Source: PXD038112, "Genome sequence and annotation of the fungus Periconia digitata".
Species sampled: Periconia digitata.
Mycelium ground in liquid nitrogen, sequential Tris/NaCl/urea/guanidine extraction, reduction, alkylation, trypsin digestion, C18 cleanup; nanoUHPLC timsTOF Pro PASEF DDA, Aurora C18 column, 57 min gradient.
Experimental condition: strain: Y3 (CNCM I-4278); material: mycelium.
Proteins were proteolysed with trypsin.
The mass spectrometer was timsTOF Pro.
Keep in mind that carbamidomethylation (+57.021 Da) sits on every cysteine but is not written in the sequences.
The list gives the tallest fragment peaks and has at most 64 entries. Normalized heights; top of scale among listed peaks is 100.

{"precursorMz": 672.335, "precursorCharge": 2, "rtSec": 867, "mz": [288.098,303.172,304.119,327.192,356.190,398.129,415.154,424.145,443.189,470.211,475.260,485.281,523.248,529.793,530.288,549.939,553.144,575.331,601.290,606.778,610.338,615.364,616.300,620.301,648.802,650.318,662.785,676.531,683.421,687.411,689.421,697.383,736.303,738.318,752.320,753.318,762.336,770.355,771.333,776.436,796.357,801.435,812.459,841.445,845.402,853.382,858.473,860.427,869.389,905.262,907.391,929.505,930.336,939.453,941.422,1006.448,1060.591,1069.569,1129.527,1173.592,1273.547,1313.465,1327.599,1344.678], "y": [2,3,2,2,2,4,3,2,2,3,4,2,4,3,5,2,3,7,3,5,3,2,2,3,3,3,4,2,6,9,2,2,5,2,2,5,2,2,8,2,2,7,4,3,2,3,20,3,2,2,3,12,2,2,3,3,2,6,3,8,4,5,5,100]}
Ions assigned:
- 303.172: y_3
- 475.260: y_5
- 687.411: y_7
- 858.473: y_9
- 929.505: y_10
- 415.154: b_4
- 841.445: y_9-NH3
- 398.129: b_4-NH3
- 752.320: b_8-H2O
- 753.318: b_8-NH3
Proposed peptide: GNDQAGNIVATAGR
Reliability: very likely, 90%
Elemental formula: C53H90N20O21 | Monoisotopic mass: 1342.6589 Da | Matched intensity: 19% | Bond coverage: 5 of 13 | Protein match: WD40 repeat-like protein (PDIGIT_LOCUS2731, A0A9W4XF86) | Protein positions: 79-92 | Organism: Periconia digitata